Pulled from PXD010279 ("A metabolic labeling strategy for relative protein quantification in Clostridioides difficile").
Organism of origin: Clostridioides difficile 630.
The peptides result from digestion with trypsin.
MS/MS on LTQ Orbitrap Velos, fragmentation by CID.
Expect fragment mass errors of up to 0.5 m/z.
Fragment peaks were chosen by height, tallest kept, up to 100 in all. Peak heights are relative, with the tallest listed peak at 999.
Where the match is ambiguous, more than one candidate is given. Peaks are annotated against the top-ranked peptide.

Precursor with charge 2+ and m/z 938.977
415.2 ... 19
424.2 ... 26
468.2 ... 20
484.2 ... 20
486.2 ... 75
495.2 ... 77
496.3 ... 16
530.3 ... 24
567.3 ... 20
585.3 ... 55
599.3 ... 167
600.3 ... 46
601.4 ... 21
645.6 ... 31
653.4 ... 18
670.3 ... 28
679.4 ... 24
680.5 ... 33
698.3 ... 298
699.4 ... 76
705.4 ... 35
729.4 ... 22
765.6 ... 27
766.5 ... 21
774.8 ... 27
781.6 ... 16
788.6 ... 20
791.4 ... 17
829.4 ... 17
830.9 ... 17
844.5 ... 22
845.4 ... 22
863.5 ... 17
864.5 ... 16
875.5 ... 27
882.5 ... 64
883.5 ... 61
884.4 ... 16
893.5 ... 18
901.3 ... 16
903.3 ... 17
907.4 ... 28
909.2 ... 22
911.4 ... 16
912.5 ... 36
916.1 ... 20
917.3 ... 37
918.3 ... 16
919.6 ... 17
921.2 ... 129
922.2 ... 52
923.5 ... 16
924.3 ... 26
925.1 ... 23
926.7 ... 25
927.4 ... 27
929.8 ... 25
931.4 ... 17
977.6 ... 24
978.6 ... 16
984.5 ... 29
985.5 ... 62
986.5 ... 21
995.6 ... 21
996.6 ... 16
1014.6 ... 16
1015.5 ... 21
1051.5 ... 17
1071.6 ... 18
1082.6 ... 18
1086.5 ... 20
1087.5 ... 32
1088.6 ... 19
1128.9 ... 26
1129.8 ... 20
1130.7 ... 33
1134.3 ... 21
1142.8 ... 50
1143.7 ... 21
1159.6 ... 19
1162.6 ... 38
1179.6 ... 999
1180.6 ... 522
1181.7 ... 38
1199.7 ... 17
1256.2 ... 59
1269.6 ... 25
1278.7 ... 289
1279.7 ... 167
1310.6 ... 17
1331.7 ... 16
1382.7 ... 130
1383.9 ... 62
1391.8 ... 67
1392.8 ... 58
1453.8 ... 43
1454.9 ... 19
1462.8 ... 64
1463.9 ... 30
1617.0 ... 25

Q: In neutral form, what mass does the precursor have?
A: The calculation (m/z − 1.00728) × 2 returns 1875.939 Da.

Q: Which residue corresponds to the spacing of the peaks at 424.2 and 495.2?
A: Gap of 71.0 observed, consistent with residue mass 71.0 for alanine (A).

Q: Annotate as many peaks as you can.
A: 424.2 (y3), 495.2 (y4), 679.4 (y6), 995.6 (y9), 1179.6 (y11), 1278.7 (y12), 1391.8 (y13), 1462.8 (y14), 486.2 (b5), 599.3 (b6), 698.3 (b7), 882.5 (b9), 1269.6 (b13), 1382.7 (b14), 1453.8 (b15), 1162.6 (y11-17), 468.2 (b5-18), 680.5 (b7-18), 496.3 (y4 M+1), 600.3 (b6 M+1), 699.4 (b7 M+1), 1180.6 (y11 M+1), 1279.7 (y12 M+1), 1383.9 (b14 M+1), 1392.8 (y13 M+1), 1454.9 (b15 M+1), 1463.9 (y14 M+1)

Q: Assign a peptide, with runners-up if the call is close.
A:
1. DADIAIVPSNMAAIAYNK, near certain, 99%